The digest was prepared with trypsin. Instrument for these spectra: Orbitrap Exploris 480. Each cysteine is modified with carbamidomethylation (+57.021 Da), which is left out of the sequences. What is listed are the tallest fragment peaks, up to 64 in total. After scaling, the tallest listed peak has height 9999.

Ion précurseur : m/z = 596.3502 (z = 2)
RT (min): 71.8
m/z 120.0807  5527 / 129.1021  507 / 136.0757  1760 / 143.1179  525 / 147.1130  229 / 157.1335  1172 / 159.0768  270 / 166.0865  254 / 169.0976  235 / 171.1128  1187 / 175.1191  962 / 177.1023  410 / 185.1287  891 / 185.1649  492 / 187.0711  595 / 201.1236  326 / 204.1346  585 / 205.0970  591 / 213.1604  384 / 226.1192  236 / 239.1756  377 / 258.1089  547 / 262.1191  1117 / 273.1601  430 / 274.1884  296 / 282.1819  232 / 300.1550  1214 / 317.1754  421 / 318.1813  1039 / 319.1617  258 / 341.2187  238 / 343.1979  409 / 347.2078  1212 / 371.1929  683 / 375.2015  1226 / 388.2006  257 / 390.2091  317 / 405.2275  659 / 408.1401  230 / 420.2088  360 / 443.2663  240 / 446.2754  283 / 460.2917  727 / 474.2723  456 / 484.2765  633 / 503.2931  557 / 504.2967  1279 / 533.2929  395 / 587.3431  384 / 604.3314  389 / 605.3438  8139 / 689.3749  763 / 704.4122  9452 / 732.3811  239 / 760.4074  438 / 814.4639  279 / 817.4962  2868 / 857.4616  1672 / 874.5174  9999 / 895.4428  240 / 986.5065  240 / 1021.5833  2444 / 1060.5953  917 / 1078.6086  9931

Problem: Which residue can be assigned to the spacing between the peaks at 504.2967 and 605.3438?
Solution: Between the peaks lies a gap of 101.0471, matching threonine (T), for which the residue mass is 101.0477.

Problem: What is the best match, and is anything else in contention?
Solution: IGFGLVTVMVR, 99%

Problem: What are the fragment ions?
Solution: immonium F at 120.0807, a(2) at 143.1179, b(2) at 171.1128, y(1) at 175.1191, internal GF-CO at 177.1023, internal LV-CO at 185.1649, internal VT at 201.1236, internal GF at 205.0970, internal LV at 213.1604, internal GFG at 262.1191, y(2) at 274.1884, b(3) at 318.1813, a(4) at 347.2078, b(4) at 375.2015, y(3)-NH3 at 388.2006, y(3) at 405.2275, y(4) at 504.2967, parent-H2O++ at 587.3431, y(5) at 605.3438, y(6) at 704.4122, y(7) at 817.4962, y(8) at 874.5174, y(9) at 1021.5833, y(10)-H2O at 1060.5953, y(10) at 1078.6086

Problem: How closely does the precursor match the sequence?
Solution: +1.1 ppm, based on a calculated m/z of 596.3496.

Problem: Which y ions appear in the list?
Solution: y1, y2, y3, y4, y5, y6, y7, y8, y9 and y10.